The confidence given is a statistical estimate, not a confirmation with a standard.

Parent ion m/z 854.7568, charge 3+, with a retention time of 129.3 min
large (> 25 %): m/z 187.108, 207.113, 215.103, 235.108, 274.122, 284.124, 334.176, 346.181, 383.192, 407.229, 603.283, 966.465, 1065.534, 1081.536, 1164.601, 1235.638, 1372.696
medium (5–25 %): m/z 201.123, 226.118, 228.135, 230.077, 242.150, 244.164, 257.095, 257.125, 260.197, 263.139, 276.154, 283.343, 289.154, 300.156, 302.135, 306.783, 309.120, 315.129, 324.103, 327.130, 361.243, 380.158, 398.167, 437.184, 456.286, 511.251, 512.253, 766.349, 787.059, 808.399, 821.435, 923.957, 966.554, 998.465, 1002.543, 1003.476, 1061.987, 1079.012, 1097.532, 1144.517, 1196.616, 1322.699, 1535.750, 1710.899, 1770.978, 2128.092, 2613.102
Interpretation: DVSVGELQQAYHAVVLSYGAEGNR
Chance of being right: 0.99
Mods: none
Monoisotopic mass: 2561.2510 Da
Precursor mass error: -1.0 ppm
Intensity explained: 56%
Bond coverage: 12 of 23
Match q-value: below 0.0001
Taxon: Dicentrarchus labrax
Residues the ladder does not order: D1-V2, G5-A10, L16-S17, G19-E21, G22-R24
Peak annotations: a2 at 187.108; b3-H2O at 284.124; internal AY at 235.108; y9 at 966.465; b2 at 215.103; y12 at 1235.638; y6 at 603.283; y11 at 1164.601; y10 at 1065.534; y13 at 1372.696; b4-H2O at 383.192; internal AY-CO at 207.113; y20²⁺ at 1081.536; y3 at 346.181; y7 at 766.349; internal LS at 201.123; b3 at 302.135; internal GEL at 300.156; y14 at 1535.750; internal QQ at 257.125; internal LQ at 242.150; internal GAEG at 315.129

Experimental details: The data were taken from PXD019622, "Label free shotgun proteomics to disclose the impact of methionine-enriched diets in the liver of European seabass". Species sampled: Dicentrarchus labrax. Recorded for this sample: material: liver; time: 85 days of feeding. Protease used: trypsin. Instrument: Q Exactive.